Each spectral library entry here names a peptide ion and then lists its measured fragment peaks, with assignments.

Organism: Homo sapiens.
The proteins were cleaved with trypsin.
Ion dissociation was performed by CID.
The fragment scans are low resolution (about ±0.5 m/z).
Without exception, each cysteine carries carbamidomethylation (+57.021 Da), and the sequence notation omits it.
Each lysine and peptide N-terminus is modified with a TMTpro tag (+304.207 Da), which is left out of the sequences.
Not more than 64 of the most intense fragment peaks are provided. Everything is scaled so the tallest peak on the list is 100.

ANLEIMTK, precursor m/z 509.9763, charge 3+
276.84 1
333.42 11 y3-H2O²⁺
342.36 9 y3²⁺
358.30 1
366.83 5 b4²⁺
374.59 3
375.37 2
389.94 15 y4-H2O²⁺
398.83 4 y4²⁺
423.39 35 b5²⁺
424.33 2
432.03 2
450.45 1
451.45 32 y1
452.45 6 y1 M+1
455.34 2
475.75 1
488.31 2
488.96 37 b6²⁺
490.13 3
498.21 21
500.71 1
501.38 2
504.09 100 precursor-H2O³⁺
525.53 1
530.48 2
538.73 3
539.53 51 b7²⁺
540.48 2
550.45 1
551.54 2
552.48 32 y2
553.48 4 y2 M+1
564.47 2
568.47 3
603.52 2 b3
665.45 7 y3-H2O
666.47 3
683.50 10 y3
684.45 2 y3 M+1
687.66 1
732.51 19 b4
733.50 6 b4 M+1
778.64 2
845.66 12 b5
846.62 4 b5 M+1
904.72 4
905.65 1
Confidence: very strong, 99%

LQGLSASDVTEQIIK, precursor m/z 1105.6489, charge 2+
418.43 39 b1
451.48 100 y1
452.47 17 y1 M+1
546.47 31 b2
564.56 73 y2
565.63 23 y2 M+1
603.72 22 b3
677.69 31 y3
688.67 25 a4
716.63 57 b4
717.53 23 b4 M+1
788.68 21 y4-NH3
803.67 28 b5
805.78 31 y4
806.75 18 y4 M+1
856.71 20 b6-H2O
874.69 37 b6
875.72 20 b6 M+1
882.25 24
934.78 27 y5
954.55 28
961.76 21 b7
991.76 21
1035.90 56 y6
1036.89 35 y6 M+1
1053.59 21
1057.54 17
1059.89 41
1074.48 22
1076.84 74 b8
1077.84 56 b8 M+1
1083.27 26
1084.62 24
1088.63 28
1097.28 19
1134.97 49 y7
1135.97 46
1140.31 20
1147.89 18 a9
1175.94 54 b9
1176.83 41 b9 M+1
1179.56 37
1220.32 29
1250.00 22 y8
1251.00 19 y8 M+1
1260.76 17
1277.00 42 b10
1337.12 46 y9
1338.12 52
1406.06 40 b11
1407.08 26 b11 M+1
1408.00 34 y10
1409.08 32 y10 M+1
1495.12 34 y11
1496.19 54
1534.08 26 b12
1535.09 54
1647.29 40 b13
1648.30 63
1666.23 49
1760.31 34 b14
1761.21 99
1776.46 24
1794.30 23
Confidence: very strong, 99%

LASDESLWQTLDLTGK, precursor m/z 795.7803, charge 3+
418.31 3 b1
451.38 19 y1
452.32 3 y1 M+1
458.27 3
489.34 2 b2
490.38 4 y2-H2O
507.45 3
508.39 80 y2
509.33 22 y2 M+1
510.43 3
591.39 3 y3-H2O
604.11 9 b8²⁺
608.48 2
609.42 39 y3
610.38 10 y3 M+1
644.31 5
668.18 4
674.77 2
696.72 2
704.50 3 y4-H2O
709.36 13 b10-H2O²⁺
709.98 10
718.68 29 b10²⁺
719.60 3
722.53 7 y4
723.49 2 y4 M+1
757.40 4
766.18 49 b11-H2O²⁺
767.04 6
775.18 20 b11²⁺ or y11-NH3²⁺
775.95 5
784.13 11
814.92 2
819.52 6 y5-H2O
820.60 6
823.73 11 b12-H2O²⁺
824.54 2
832.71 25 b12²⁺
833.66 4
837.57 14 y5
838.59 5 y5 M+1
875.01 2
880.25 10 b13-H2O²⁺
881.11 2
889.24 48 b13²⁺
890.04 13
907.65 3 b6
916.98 4
917.85 3
925.82 2
930.90 19
932.71 2 y6-H2O
939.82 100 b14²⁺
940.59 32
950.59 4 y6
959.28 28 b15-H2O²⁺
960.05 6
968.27 3
1020.62 15 b7
1021.61 8 b7 M+1
1206.75 9 b8
1207.71 6 b8 M+1
1334.81 5 b9
1335.78 3 b9 M+1
Confidence: very strong, 99%

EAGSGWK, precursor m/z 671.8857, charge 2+
420.40 9
434.43 36 b1
451.43 60 y1
452.43 9 y1 M+1
461.51 14
463.46 9
464.42 20
478.47 8
479.51 13
505.47 19 b2
548.39 23
562.45 14 b3
572.26 9
609.56 9
610.20 9
637.53 15 y2
638.36 9
639.27 16
640.12 92
642.42 9
647.07 21
648.51 15
649.48 14
650.61 73
651.54 9
653.82 17
655.77 10
657.27 9
661.00 27
663.12 99 precursor-H2O²⁺
694.56 13 y3
695.53 9
706.52 15 b5
736.74 10
745.37 8
762.60 9
768.63 9
770.17 68
781.71 18 y4
782.76 8 y4 M+1
795.55 23
819.60 8
838.67 26 y5
844.42 12
879.53 13
892.66 28 b6
893.65 8 b6 M+1
909.72 33 y6
910.68 15 y6 M+1
923.70 11
929.92 8
1038.69 11
1110.91 9
1111.72 12
1113.88 27
1169.95 9
1181.88 61
1182.92 100
1183.89 49
1184.92 29
1185.88 55
1186.87 78
1187.88 91
1188.89 50
Confidence: very strong, 98%

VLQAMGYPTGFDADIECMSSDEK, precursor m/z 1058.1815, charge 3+
401.32 9
451.37 25 y1
552.90 15
580.43 23 y2
645.51 18 b3
695.40 18 y3
704.41 24
716.48 12 b4
746.56 9
764.39 10
782.49 31 y4
804.99 79
824.07 26
847.59 33 b5
848.61 12 b5 M+1
869.53 48 y5
870.62 19 y5 M+1
888.76 12
904.62 30 b6
905.62 15 b6 M+1
942.74 9 b15²⁺
954.84 17 y14²⁺
1000.57 21 y6
1001.52 14 y6 M+1
1007.36 15 b16²⁺
1012.64 39
1013.79 12
1016.75 14
1017.35 21
1039.57 10
1040.64 9
1044.76 12
1067.70 100 b7
1068.67 56 b7 M+1
1069.71 12
1081.76 25
1087.56 10
1125.74 10
1129.85 20
1135.30 12 y17²⁺
1141.68 16
1160.62 31 y7
1161.78 17 y7 M+1
1163.96 24
1207.01 15
1265.85 14 b9
1266.86 15
1289.75 27 y8
1290.77 16 y8 M+1
1323.10 13
1323.85 14
1334.96 10
1362.39 12
1387.50 9
1398.83 10
1407.87 13
1408.91 9
1469.86 9 b11
1510.41 24
1526.73 11
1527.92 27
1528.81 9
1655.92 10 b13
1656.90 10 b13 M+1
Confidence: very strong, 99%